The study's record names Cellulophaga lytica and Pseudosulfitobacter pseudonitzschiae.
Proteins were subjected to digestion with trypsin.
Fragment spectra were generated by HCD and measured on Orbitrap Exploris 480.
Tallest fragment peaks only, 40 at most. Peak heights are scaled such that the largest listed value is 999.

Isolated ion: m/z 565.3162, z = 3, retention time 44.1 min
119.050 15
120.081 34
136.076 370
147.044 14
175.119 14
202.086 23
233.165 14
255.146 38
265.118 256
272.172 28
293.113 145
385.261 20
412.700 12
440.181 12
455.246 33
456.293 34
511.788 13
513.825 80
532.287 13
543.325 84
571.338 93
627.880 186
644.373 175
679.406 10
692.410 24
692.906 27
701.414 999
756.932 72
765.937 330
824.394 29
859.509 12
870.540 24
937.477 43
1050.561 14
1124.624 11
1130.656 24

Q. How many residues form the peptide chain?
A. It contains 14 residues.

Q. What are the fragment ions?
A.
701.414	y12(2+)
136.076	Imm-Y
765.937	y13(2+)
265.118	a2
627.880	y11(2+)
644.373	y6
293.113	b2
571.338	y10(2+)
543.325	y5
513.825	y9(2+)
756.932	y13-H2O(2+)
937.477	b7
255.146	y2-NH3
456.293	y4
120.081	Imm-F
824.394	b6
272.172	y2
692.906	y12-NH3(2+)
870.540	y8
692.410	y12-H2O(2+)
1050.561	b8
175.119	y1
532.287	internal FLDR
412.700	b6(2+)
440.181	b3

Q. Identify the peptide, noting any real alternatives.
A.
  YEFLDRLITSALPR (prob. 99%)

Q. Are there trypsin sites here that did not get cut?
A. It contains 1, located after R6.

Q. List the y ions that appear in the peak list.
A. y1, y2, y4, y5, y6, y8, y9, y10, y11, y12 and y13.